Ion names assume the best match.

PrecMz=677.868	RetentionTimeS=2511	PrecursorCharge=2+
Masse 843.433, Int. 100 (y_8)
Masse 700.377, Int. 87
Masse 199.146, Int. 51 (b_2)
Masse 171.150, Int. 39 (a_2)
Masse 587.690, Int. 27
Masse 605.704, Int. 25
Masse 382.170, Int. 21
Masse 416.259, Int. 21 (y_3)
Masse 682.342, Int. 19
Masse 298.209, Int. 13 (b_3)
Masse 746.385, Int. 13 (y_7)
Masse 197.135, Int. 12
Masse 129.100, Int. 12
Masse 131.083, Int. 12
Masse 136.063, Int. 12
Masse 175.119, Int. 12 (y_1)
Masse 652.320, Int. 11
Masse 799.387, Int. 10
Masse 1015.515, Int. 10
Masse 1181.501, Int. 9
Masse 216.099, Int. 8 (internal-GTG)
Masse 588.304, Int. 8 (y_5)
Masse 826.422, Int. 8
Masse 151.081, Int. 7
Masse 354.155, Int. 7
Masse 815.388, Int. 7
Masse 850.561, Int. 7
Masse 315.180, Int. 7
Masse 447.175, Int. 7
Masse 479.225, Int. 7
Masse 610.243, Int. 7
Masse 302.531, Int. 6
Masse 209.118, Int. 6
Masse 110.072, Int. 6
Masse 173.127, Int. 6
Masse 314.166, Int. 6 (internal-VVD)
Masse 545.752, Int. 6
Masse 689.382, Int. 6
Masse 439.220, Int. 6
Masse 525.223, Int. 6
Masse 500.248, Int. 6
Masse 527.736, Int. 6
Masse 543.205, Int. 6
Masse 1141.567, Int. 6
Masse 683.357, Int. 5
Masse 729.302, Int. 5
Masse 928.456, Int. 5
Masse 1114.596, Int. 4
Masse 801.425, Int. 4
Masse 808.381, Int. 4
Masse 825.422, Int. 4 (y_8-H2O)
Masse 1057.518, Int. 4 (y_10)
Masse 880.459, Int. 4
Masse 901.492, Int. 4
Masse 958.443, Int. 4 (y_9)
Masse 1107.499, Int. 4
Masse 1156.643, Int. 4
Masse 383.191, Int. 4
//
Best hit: VVVVDPGTGDLQR (confident, 99%)
Modifications: none
Calculated mass: 1353.7252 Da
Explained intensity: 39%
Cleavages seen: 8 of 12
Neutral mass: 1353.721 Da

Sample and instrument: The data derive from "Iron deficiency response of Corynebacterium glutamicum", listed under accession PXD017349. Source species: Corynebacterium glutamicum ATCC 13032. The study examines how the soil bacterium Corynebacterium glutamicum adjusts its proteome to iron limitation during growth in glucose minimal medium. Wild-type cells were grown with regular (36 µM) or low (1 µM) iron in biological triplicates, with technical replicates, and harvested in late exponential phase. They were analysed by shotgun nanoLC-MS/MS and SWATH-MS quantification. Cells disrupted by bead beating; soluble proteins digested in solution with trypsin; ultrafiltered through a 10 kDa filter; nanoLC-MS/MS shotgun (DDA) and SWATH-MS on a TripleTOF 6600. Sample details: strain: ATCC 13032; genotype: wild type; material: cells; medium: glucose minimal medium; time: late exponential phase; treatment: regular iron; dose: 36 µM iron. Protease used: trypsin. Instrument = TripleTOF 6600.